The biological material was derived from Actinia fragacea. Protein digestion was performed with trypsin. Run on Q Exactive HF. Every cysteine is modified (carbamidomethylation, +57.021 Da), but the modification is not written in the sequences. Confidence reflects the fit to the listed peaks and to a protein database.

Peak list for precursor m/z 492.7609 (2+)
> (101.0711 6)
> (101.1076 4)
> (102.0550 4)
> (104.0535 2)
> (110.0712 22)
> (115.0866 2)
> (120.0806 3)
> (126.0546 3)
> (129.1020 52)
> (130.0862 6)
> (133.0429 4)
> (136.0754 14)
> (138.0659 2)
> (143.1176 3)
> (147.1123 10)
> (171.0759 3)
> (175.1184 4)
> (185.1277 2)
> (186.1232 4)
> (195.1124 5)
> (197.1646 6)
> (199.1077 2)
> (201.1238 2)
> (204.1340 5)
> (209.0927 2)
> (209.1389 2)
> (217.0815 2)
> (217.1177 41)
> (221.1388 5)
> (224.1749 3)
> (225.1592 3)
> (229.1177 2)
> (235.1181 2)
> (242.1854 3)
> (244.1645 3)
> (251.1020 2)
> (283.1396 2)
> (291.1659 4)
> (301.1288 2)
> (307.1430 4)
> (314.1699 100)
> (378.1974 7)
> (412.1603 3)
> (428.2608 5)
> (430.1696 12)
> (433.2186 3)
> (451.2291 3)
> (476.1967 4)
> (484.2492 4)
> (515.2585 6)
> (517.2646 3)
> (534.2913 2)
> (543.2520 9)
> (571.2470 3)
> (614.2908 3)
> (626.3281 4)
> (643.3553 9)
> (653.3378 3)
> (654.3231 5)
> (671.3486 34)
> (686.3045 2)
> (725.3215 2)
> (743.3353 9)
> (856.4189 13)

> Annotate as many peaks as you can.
[(217.12, "y2 +PT"), (314.17, "y3 +P"), (451.23, "y4 +H"), (614.29, "y5 +Y"), (743.34, "y6 +E"), (856.42, "y7 +I"), (242.19, "b2 +KI"), (534.29, "b4 +EY"), (671.35, "b5 +H"), (102.06, "y1-H2O"), (199.11, "y2-H2O"), (433.22, "y4-H2O"), (725.32, "y6-H2O"), (224.17, "b2-H2O"), (225.16, "b2-NH3"), (517.26, "b4-NH3"), (653.34, "b5-H2O"), (654.32, "b5-NH3"), (101.11, "a1"), (643.36, "a5"), (484.25, "prec-NH3 2+"), (195.11, "int. PP"), (235.12, "int. HP"), (301.13, "int. YH"), (412.16, "int. EYH-H2O"), (430.17, "int. EYH"), (543.25, "int. IEYH"), (110.07, "imm. H"), (136.08, "imm. Y")]

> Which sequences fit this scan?
KIEYHPPT [firm, 99%]